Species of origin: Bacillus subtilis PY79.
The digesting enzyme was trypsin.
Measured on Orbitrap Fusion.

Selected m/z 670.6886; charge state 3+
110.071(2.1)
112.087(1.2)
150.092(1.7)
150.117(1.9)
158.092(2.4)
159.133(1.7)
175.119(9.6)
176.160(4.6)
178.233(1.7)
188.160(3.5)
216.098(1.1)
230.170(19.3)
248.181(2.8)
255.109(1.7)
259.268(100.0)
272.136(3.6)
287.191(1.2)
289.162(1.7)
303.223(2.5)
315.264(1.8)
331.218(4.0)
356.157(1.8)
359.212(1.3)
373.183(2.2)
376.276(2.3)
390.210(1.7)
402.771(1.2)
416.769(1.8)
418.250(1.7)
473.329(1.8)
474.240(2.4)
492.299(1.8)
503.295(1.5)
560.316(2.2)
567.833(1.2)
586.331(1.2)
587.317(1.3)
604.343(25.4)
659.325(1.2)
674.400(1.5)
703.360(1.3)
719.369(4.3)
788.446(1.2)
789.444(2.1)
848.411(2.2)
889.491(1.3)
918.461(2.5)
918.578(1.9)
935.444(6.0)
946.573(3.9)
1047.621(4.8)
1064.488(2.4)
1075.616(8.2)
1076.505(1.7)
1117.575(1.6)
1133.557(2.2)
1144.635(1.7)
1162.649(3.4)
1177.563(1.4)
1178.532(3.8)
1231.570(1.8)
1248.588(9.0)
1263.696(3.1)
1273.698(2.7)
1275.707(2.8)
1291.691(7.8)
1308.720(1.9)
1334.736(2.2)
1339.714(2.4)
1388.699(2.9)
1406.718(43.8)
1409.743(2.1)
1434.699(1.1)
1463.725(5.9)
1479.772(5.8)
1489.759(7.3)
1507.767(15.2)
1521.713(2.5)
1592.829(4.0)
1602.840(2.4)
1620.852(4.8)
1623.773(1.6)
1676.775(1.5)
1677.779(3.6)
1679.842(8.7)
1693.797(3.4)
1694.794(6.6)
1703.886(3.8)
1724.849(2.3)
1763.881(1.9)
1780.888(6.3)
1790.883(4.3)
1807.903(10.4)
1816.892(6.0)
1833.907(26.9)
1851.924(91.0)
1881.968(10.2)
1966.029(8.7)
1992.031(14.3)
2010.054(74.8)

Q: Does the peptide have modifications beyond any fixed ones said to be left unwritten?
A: Yes, modified as follows: a TMT 6/10/11-plex tag on the N-terminus and a TMT 6/10/11-plex tag on K4.

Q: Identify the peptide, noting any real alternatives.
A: {"(tmt)-TSGK(tmt)NESEDTLTNR": "99%"}

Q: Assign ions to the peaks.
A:
175.119,y1
289.162,y2
390.210,y3
503.295,y4
604.343,y5
719.369,y6
848.411,y7
935.444,y8
1064.488,y9
1178.532,y10
1679.842,y13
331.218,b1
418.250,b2
416.769,b4 2+
946.573,b5
1075.616,b6
1162.649,b7
1291.691,b8
1406.718,b9
1507.767,b10
1620.852,b11
158.092,y1-NH3
272.136,y2-NH3
373.183,y3-NH3
586.331,y5-H2O
587.317,y5-NH3
1144.635,b7-H2O
1388.699,b9-H2O
1489.759,b10-H2O
1602.840,b11-H2O
1703.886,b12-H2O
303.223,a1
918.578,a5
1047.621,a6
1263.696,a8
1479.772,a10
2010.054,p
112.087,immonium R-NH3
230.170,intact tag

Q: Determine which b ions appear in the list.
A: b1, b2, b4, b5, b6, b7, b8, b9, b10 and b11.